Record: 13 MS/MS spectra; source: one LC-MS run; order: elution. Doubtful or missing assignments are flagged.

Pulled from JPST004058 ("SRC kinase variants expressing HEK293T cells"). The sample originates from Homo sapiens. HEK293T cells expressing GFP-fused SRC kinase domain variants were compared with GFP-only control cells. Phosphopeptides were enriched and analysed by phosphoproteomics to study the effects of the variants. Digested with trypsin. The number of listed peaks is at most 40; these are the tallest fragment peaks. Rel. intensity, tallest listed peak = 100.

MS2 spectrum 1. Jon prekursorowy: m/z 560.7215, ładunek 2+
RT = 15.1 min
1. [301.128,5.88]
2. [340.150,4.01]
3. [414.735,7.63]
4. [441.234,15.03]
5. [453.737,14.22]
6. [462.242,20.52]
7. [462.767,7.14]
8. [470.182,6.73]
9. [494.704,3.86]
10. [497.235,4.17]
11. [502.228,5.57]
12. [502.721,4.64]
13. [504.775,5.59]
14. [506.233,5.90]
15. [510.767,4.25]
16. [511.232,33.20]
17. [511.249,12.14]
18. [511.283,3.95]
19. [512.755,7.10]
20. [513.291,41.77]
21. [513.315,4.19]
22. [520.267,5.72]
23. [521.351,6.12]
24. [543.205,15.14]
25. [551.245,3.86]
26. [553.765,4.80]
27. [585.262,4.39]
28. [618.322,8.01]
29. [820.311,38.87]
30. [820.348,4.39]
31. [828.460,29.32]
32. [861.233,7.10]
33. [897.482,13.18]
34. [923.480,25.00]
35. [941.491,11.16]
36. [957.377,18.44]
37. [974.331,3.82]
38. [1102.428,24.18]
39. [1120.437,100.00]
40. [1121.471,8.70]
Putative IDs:
1. YHSDDY(ph)IK (strong)
Share of listed intensity explained: 33%
Peak identities: 301.128 [b(2)]; 470.182 [y(7)-H2O++]; 820.311 [y(6)]; 861.233 [b(6)]; 957.377 [y(7)]; 974.331 [b(7)]; 1120.437 [prec]

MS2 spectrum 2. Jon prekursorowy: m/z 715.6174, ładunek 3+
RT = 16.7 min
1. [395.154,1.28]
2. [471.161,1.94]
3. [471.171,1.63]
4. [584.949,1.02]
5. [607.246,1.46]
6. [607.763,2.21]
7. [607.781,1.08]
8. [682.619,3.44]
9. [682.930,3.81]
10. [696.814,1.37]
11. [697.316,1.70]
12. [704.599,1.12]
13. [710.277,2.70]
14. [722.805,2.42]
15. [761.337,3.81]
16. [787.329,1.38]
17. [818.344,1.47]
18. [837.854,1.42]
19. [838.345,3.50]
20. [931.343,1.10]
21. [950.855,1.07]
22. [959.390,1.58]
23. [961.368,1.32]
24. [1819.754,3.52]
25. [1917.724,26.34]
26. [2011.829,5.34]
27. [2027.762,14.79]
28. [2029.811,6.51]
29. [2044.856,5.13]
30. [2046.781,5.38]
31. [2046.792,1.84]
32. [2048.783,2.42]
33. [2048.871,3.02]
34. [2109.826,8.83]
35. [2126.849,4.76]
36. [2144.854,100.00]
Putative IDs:
1. VQY(ph)TETEPY(ph)HNYRER (weak)
2. VQY(ph)TETEPYHNY(ph)RER (very weak)
The peaks do not settle the modification site.
Peak identities (best match): 471.161 [b(3)]; 607.763 [y(8)++]; 722.805 [y(10)++]; 787.329 [y(11)++]; 837.854 [y(12)++]; 931.343 [b(7)]; 950.855 [y(13)-NH3++]; 1917.724 [y(13)]; 2027.762 [y(14)-H2O]; 2144.854 [prec]

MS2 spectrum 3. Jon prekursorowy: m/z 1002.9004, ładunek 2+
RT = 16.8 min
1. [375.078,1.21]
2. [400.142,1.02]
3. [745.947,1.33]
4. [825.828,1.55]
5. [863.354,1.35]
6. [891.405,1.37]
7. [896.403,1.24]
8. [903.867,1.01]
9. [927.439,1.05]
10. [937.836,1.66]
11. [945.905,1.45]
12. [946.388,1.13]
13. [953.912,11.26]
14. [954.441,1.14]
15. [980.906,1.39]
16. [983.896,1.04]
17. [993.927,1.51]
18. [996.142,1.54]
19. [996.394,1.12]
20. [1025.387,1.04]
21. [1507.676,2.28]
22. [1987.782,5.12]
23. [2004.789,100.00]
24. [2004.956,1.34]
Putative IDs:
1. DGSGT(ph)PSRHSLSGSS(ph)PGMK (very weak)
2. DGS(ph)GTPSRHSLSGSS(ph)PGMK (very weak)
3. DGSGT(ph)PSRHSLSGS(ph)SPGMK (very weak)
The peaks do not settle the modification site.
Peak identities (best match): 400.142 [b(5)-H3PO4]; 896.403 [y(18)-H3PO4++]; 953.912 [prec-H3PO4++]; 1507.676 [y(14)]; 2004.789 [prec]

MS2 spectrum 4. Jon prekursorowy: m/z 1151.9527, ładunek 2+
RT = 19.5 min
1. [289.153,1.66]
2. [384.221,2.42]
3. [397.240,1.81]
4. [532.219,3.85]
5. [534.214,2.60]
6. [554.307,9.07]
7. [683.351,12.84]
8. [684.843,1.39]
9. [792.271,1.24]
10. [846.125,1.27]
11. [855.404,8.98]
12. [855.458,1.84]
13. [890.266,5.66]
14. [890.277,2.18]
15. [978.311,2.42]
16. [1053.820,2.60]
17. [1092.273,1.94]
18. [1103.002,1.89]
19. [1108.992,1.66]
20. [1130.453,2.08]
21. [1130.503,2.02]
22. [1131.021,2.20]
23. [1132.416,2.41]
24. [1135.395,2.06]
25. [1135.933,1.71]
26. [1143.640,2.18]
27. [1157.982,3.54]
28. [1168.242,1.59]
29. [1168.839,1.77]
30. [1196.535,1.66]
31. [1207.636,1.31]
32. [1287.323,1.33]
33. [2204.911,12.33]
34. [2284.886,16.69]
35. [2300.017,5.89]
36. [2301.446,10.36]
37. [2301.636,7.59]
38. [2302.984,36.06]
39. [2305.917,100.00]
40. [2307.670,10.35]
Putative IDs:
1. MREDY(ph)DSVEQDGDEPGPQR (strong)
Share of listed intensity explained: 13%
Peak identities: 532.219 [b(4)]; 554.307 [y(5)]; 683.351 [y(6)]; 855.404 [y(8)]; 890.277 [b(6)]

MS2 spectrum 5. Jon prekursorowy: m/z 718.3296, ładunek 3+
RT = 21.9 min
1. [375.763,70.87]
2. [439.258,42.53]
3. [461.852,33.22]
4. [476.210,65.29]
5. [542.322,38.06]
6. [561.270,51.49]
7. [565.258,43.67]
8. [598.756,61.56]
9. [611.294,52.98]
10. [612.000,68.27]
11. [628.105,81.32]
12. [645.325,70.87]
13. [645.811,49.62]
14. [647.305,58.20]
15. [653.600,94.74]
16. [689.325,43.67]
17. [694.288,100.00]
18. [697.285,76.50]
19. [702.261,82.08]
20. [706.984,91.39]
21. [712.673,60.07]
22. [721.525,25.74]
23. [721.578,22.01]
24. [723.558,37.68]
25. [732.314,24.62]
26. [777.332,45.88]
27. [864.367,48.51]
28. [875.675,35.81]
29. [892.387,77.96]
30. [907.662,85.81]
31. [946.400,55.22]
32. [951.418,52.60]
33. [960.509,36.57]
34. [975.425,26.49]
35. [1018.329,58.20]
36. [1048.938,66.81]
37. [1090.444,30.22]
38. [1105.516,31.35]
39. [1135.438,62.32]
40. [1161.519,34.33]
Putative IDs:
1. KGTGLGY(ph)GHPGLASSEEAEGR (strong)
Share of listed intensity explained: 17%
Peak identities: 439.258 [b(5)-H2O]; 476.210 [b(9)++]; 561.270 [y(5)]; 777.332 [y(7)]; 864.367 [y(8)]; 951.418 [b(9)]; 975.425 [y(19)-H2O++]; 1105.516 [y(11)]

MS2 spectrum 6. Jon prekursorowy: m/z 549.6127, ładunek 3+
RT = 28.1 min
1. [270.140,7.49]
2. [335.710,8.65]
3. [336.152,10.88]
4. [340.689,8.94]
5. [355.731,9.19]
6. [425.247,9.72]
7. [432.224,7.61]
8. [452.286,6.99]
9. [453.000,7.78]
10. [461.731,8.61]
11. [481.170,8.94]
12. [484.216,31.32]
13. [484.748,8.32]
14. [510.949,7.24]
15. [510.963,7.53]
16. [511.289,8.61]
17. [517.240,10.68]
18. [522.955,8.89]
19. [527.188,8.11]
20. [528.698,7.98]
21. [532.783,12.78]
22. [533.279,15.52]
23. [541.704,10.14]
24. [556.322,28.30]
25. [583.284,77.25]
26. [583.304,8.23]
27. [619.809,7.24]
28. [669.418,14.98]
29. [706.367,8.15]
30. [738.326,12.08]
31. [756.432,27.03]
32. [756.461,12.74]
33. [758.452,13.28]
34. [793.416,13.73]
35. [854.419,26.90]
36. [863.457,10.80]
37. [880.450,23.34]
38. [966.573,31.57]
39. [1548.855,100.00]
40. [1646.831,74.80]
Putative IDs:
1. RPDDVPLSLS(ph)PSKR (weak)
2. RPDDVPLSLSPS(ph)KR (weak)
The peaks do not settle the modification site.
Peak identities (best match): 432.224 [b(8)-NH3++]; 484.216 [b(4)]; 532.783 [y(9)++]; 533.279 [y(9)++ isotope]; 556.322 [y(5)-H3PO4]; 583.284 [b(5)]; 756.432 [y(7)-H3PO4]; 793.416 [b(7)]; 854.419 [y(7)]; 880.450 [b(8)]; 966.573 [y(9)-H3PO4]; 1646.831 [prec]

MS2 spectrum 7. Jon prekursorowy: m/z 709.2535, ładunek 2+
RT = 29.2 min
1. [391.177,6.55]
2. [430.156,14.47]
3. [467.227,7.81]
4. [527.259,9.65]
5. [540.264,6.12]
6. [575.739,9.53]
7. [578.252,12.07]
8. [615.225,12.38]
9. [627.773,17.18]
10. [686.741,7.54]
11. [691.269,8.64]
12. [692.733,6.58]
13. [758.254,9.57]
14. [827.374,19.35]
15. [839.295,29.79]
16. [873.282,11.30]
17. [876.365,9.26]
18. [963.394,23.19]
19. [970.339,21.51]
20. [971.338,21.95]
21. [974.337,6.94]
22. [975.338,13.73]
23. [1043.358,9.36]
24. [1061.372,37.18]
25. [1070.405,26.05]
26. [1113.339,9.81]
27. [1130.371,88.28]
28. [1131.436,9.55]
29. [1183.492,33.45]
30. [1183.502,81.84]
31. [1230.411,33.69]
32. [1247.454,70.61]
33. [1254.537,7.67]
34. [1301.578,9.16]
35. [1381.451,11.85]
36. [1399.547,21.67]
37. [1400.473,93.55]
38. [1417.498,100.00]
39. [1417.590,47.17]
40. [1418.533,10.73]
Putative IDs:
1. WTC(cam)MEY(ph)YER (strong)
Share of listed intensity explained: 30%
Peak identities: 430.156 [b(3)-H2O]; 467.227 [y(3)]; 839.295 [y(5)]; 970.339 [y(6)]; 971.338 [y(6) isotope]; 1113.339 [y(7)-NH3]; 1130.371 [y(7)]; 1417.498 [prec]

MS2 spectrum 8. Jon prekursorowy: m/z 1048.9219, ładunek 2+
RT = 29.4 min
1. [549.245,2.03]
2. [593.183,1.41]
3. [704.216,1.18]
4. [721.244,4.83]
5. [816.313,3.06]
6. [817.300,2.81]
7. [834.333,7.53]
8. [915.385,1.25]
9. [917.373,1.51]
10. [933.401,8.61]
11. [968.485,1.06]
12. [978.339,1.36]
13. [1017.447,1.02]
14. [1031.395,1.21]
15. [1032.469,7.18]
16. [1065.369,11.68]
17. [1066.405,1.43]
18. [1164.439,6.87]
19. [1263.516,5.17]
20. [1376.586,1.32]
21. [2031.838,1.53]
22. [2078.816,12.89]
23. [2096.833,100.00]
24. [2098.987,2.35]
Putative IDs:
1. TDM(ox)DNQIVVSDY(ph)AQMDR (strong)
Share of listed intensity explained: 88%
Peak identities: 549.245 [y(4)]; 593.183 [b(5)]; 704.216 [b(6)-NH3]; 721.244 [b(6)]; 816.313 [b(7)-H2O]; 817.300 [b(7)-NH3]; 834.333 [b(7)]; 915.385 [b(8)-H2O]; 933.401 [b(8)]; 978.339 [y(7)]; 1032.469 [b(9)]; 1065.369 [y(8)]; 1164.439 [y(9)]; 1263.516 [y(10)]; 1376.586 [y(11)]; 2096.833 [prec]

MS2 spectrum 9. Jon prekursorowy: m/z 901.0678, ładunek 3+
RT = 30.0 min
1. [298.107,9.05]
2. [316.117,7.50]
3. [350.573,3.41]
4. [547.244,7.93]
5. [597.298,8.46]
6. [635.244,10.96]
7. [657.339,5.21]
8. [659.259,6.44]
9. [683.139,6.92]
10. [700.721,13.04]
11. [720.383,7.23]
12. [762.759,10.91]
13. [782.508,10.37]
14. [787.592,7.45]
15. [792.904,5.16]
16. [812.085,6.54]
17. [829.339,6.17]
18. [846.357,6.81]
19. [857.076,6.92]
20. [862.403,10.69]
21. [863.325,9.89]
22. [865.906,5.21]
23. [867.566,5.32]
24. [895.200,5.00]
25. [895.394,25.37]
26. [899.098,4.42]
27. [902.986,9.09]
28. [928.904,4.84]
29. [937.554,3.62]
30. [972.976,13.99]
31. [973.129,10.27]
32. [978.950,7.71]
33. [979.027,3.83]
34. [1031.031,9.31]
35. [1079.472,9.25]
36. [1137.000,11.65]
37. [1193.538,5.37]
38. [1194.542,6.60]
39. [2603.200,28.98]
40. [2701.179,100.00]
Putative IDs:
1. EDALDDSVSSSSVHAS(ph)PLASS(ph)PVRK (very weak)
2. EDALDDSVSSSS(ph)VHASPLASS(ph)PVRK (very weak)
3. EDALDDSVSSSSVHAS(ph)PLAS(ph)SPVRK (very weak)
4. EDALDDSVSSSSVHASPLAS(ph)S(ph)PVRK (very weak)
The peaks do not settle the modification site.
Peak identities (best match): 298.107 [b(3)-H2O]; 316.117 [b(3)]; 659.259 [b(6)]; 792.904 [y(15)-H3PO4++]; 895.394 [prec-NH3+++]; 928.904 [y(17)++]; 972.976 [y(19)-H3PO4++]; 1079.472 [y(20)++]; 1137.000 [y(21)++]; 1193.538 [y(22)++]; 2701.179 [prec]

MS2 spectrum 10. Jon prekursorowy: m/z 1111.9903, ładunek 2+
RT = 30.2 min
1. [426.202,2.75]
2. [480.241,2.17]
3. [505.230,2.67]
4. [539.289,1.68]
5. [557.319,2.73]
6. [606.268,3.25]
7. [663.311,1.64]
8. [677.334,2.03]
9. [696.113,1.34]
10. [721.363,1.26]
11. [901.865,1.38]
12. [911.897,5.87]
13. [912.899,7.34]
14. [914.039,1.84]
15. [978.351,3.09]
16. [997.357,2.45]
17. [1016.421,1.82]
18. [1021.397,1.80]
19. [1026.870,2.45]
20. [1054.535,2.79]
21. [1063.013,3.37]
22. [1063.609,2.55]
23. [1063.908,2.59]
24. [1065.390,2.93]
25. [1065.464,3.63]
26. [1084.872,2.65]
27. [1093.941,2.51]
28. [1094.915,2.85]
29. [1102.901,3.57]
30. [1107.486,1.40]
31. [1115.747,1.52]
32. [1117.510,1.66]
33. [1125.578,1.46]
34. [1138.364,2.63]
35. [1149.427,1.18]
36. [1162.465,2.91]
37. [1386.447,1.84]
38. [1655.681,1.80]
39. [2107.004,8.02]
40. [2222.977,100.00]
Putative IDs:
1. SLAEPATS(ph)PGGNAEALATEGGDK (weak)
2. SLAEPAT(ph)SPGGNAEALATEGGDK (very weak)
The peaks do not settle the modification site.
Peak identities (best match): 480.241 [b(5)-H2O]; 505.230 [y(5)]; 606.268 [y(6)]; 911.897 [y(19)++]; 1063.013 [prec-H3PO4++]; 1162.465 [b(12)]; 2222.977 [prec]

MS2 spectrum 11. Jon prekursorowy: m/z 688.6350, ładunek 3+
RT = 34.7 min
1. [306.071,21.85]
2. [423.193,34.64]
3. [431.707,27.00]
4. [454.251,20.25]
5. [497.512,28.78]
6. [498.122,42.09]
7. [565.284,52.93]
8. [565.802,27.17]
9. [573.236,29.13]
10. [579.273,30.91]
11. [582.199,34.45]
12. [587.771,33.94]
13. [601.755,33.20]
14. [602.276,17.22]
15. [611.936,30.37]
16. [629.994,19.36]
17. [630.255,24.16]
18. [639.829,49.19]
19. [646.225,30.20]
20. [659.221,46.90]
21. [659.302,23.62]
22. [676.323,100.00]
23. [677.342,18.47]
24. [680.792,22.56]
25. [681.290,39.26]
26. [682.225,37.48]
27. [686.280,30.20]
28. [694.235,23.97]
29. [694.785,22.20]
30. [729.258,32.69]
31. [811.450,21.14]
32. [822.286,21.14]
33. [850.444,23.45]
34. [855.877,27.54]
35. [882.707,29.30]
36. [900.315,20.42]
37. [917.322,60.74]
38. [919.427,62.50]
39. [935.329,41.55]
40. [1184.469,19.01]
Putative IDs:
1. EHSPY(ph)GPSPLGWPSSETR (strong)
Share of listed intensity explained: 43%
Peak identities: 423.193 [y(7)-NH3++]; 431.707 [y(7)++]; 565.284 [y(10)++]; 573.236 [b(10)++]; 579.273 [y(5)]; 582.199 [int PY(ph)GPS]; 659.302 [y(6)-NH3]; 676.323 [y(6)]; 694.785 [b(12)++]; 855.877 [y(15)++]; 917.322 [b(8)-H2O]; 919.427 [y(8)]; 935.329 [b(8)]; 1184.469 [b(11)-H2O]

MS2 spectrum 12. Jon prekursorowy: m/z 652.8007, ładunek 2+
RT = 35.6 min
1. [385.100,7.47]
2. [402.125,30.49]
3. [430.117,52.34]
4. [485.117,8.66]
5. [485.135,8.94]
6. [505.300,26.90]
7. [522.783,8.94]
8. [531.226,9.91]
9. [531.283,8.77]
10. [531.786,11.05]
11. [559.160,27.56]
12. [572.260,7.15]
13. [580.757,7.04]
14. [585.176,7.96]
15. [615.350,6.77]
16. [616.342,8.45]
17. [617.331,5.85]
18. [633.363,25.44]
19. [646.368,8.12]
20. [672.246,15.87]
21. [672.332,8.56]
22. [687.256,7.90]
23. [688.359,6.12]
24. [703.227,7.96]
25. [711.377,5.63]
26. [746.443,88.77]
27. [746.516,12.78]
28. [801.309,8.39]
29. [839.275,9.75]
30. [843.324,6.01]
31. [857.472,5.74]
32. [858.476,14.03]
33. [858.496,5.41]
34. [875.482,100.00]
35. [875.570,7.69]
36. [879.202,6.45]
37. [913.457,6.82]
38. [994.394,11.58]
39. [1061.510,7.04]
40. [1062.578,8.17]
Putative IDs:
1. Y(ph)WELQGSTLK (very strong)
Share of listed intensity explained: 64%
Peak identities: 402.125 [a(2)]; 430.117 [b(2)]; 505.300 [y(5)]; 531.283 [y(9)++]; 531.786 [y(9)++ isotope]; 559.160 [b(3)]; 615.350 [y(6)-H2O]; 633.363 [y(6)]; 672.246 [b(4)]; 746.443 [y(7)]; 857.472 [y(8)-H2O]; 875.482 [y(8)]

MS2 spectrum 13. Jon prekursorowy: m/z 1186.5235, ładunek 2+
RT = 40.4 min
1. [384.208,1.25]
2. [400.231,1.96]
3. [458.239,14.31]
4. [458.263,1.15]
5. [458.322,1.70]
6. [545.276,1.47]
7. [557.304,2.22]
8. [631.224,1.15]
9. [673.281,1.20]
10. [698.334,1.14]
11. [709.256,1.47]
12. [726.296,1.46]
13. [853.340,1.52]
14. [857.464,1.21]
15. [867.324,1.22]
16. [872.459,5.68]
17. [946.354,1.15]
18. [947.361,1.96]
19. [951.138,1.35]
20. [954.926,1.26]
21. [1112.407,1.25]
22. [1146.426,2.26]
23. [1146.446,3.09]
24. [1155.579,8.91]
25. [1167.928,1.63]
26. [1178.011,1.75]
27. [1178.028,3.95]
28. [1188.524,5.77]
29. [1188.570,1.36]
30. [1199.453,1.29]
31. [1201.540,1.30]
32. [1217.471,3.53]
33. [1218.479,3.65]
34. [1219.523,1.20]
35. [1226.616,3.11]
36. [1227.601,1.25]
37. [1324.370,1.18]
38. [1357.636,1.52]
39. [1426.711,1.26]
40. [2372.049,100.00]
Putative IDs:
1. SAY(ph)QTIDSAEAPADPFAVPEGR (moderate)
2. S(ph)AYQTIDSAEAPADPFAVPEGR (very weak)
The peaks do not settle the modification site.
Peak identities (best match): 458.239 [y(4)]; 557.304 [y(5)]; 726.296 [b(6)-H2O]; 872.459 [y(8)]; 946.354 [b(8)]; 1146.426 [b(10)]; 1155.579 [y(11)]; 1178.011 [prec-NH3++]; 1199.453 [b(11)-H2O]; 1217.471 [b(11)]; 1218.479 [b(11) isotope]; 1226.616 [y(12)]; 1426.711 [y(14)]; 2372.049 [prec]